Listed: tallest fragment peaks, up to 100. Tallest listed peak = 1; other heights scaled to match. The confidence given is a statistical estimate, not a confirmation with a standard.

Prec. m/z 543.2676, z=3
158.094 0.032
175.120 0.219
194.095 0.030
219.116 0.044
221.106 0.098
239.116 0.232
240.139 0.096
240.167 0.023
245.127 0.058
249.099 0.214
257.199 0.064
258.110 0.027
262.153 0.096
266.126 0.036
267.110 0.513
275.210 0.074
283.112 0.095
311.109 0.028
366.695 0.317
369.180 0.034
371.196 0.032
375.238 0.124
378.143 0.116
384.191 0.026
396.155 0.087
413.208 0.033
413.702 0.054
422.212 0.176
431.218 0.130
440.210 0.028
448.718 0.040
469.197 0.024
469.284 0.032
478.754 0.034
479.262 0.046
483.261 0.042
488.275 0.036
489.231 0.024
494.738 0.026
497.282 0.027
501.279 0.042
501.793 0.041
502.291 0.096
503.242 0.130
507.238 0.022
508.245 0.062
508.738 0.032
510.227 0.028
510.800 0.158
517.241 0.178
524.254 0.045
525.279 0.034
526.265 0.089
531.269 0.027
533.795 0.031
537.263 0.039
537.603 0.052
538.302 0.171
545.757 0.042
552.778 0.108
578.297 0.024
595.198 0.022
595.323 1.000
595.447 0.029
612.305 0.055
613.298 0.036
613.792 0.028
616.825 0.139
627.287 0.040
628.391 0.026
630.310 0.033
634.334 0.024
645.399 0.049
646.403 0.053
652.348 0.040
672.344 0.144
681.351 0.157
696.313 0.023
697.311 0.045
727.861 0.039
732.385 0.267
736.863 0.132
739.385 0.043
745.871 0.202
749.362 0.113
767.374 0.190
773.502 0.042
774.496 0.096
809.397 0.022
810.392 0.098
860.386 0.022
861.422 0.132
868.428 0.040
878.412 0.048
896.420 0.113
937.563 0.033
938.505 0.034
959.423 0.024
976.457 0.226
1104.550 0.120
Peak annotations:
y1 175.120
y2 262.153
y3 375.238
y4 538.302
y5 595.323
y6 732.385
y6++ 366.695
y7 861.422
y7++ 431.218
y8 976.457
y9 1104.550
y9++ 552.778
y10++ 616.825
y11++ 681.351
y12++ 745.871
b2 267.110
b3 396.155
b4 524.254
b5 652.348
b6 767.374
b6++ 384.191
b7 896.420
b7++ 448.718
b8++ 517.241
b9++ 545.757
b10++ 627.287
y1-NH3 158.094
y2-NH3 245.127
y5-NH3 578.297
y7-H2O++ 422.212
y8-NH3 959.423
y11-H2O++ 672.344
y12-H2O++ 736.863
b2-H2O 249.099
b3-H2O 378.143
b5-H2O 634.334
b6-H2O 749.362
b7-H2O 878.412
a2 239.116
a7 868.428
prec-H2O+++ 537.263
internal KK 257.199
prec-H2O+++ isotope 537.603
Match: HEEKKDEHGYISR
Certainty: 99%
Formula: C69H106N22O24
Monoisotopic mass: 1626.7750 Da
Mass error: +3.6 ppm
Explained intensity: 70%
Cleavages seen: 12 of 12
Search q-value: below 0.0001
Measured neutral mass: 1626.781 Da
Residues whose order the peaks leave open: none

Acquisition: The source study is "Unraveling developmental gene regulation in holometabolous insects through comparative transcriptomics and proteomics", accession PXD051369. The sample was obtained from Bombyx mori. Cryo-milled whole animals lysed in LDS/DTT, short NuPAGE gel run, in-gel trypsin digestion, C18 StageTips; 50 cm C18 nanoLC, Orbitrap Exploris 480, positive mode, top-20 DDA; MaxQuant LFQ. Recorded for this sample: material: whole animal; time: egg, freshly laid (white); stage: egg. Enzyme: trypsin. The instrument in this experiment was Orbitrap Exploris 480; ions were fragmented by HCD.